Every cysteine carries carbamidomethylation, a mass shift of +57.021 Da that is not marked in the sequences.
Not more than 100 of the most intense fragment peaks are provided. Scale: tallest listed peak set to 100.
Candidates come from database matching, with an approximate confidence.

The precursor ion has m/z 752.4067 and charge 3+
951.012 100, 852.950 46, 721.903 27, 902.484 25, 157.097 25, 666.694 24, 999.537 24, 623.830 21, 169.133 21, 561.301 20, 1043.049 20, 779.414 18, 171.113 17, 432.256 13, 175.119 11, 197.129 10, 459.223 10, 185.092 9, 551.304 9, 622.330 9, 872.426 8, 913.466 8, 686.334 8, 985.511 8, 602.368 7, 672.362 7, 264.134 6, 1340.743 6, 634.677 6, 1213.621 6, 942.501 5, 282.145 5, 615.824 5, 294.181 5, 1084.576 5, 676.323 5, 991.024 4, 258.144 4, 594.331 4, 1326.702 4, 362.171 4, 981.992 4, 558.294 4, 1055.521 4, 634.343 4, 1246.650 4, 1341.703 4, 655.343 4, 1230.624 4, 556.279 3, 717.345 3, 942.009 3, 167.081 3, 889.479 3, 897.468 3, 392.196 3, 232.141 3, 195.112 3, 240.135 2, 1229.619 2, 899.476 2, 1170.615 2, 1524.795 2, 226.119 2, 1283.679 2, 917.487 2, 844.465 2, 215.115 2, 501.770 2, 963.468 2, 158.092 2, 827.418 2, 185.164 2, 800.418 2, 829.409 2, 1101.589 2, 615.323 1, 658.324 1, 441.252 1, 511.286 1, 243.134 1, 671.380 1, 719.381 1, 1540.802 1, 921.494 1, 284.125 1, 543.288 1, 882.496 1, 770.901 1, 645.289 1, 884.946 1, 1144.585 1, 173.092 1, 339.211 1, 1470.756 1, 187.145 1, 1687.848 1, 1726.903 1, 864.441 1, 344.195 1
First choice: AVSPPVFN[Deamidated]VLEVLGRDESLGR - 0.99
Mods: deamidation on N8 | Elemental formula: C100H163N27O32 | Precursor mass error: +1.1 ppm | Matched intensity: 79% | Backbone bonds with an ion: 16 of 20 | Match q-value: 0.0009 | Protein: Glutamate--tRNA ligase (gltX, A0A1I7NFV5) | Stretches of unproven order: A1-V2, L13-R15, S18-L19
Annotated peaks: y17^2+ 951.01, y15^2+ 852.95, y13^2+ 721.90, y16^2+ 902.48, internal SP-CO 157.10, y18^3+ 666.69, y18^2+ 999.54, internal PV-CO 169.13, y5 561.30, y19^2+ 1043.05, y14^2+ 779.41, b2 171.11, y4 432.26, y1 175.12, internal PV 197.13, internal PVFN[Deamidated] 459.22, internal SP 185.09, y10^2+ 551.30, y8-NH3 872.43, y9-NH3 985.51, y12^2+ 672.36, internal SPP-H2O 264.13, y11-NH3 1213.62, y17-NH3^2+ 942.50, internal SPP 282.15, y11^2+ 615.82, internal PPV 294.18, y10-NH3 1084.58, y6 676.32, y18-NH3^2+ 991.02, b3 258.14, y12-NH3 1326.70, internal VFN[Deamidated] 362.17, internal PVFN[Deamidated]V 558.29, internal PPVFN[Deamidated]V 655.34, internal PPVFN[Deamidated] 556.28, y17-H2O^2+ 942.01, internal SP-H2O 167.08, y2 232.14, internal PP 195.11, b3-H2O 240.14, y2-NH3 215.12, y9^2+ 501.77, y1-NH3 158.09, y10 1101.59, y6-H2O 658.32, internal PPVF 441.25, internal LE 243.13, internal PVFN[Deamidated]VL 671.38, y14-NH3 1540.80, y5-H2O 543.29, y14-NH3^2+ 770.90, y15-NH3 1687.85, internal PVF 344.20

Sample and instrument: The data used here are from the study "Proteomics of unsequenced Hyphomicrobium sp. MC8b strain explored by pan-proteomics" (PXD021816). Sample organism: Hyphomicrobium sp. MC8b. Cell pellets lysed in LDS buffer with bead beating; short SDS-PAGE, single gel band in-gel trypsin digestion; nanoLC C18 90-min gradient on Q Exactive HF, Top20 data-dependent HCD, label-free quantification. The sample: strain: MC8b; material: cells; medium: mineral minimal medium; time: exponential phase; genome: PRJEB40967. The proteins were cleaved with trypsin. Mass spectrometer: Q Exactive HF.